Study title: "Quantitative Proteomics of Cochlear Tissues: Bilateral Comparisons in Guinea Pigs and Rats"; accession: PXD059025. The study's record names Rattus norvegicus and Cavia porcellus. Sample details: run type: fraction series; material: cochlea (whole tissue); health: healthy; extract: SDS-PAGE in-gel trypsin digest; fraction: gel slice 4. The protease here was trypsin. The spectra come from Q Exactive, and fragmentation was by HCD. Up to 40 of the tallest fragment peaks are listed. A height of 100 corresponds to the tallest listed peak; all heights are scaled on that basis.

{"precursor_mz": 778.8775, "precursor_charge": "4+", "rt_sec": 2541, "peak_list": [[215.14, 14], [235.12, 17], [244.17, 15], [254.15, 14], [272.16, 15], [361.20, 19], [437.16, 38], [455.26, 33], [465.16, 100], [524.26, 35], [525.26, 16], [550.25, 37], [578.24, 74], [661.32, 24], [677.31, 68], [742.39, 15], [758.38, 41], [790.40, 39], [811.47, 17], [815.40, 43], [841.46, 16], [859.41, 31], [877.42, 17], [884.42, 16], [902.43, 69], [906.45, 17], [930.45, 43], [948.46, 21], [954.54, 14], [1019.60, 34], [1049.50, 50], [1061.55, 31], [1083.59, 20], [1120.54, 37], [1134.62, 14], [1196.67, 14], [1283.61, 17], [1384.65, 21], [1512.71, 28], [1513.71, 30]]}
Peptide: C[+39.9949]SPHLVLSALVSDTHGATYAFSGPHYWR, moderate, 70%
Precursor neutral mass: 3111.481 Da
Ions assigned:
- 235.12: int. PH
- 254.15: int. LSA-18
- 272.16: int. LSA
- 361.20: y2
- 437.16: a4
- 465.16: b4
- 524.26: y3
- 525.26: y8^2+
- 550.25: a5
- 578.24: b5
- 661.32: y4
- 677.31: b6
- 758.38: y5
- 790.40: b7
- 815.40: y6
- 859.41: b8-18
- 877.42: b8
- 884.42: y7-18
- 902.43: y7
- 906.45: b18-18^2+
- 930.45: b9-18
- 948.46: b9
- 1049.50: y8
- 1061.55: b10
- 1120.54: y9
- 1283.61: y10
- 1384.65: y11
- 1512.71: y13
- 1513.71: y13 iso1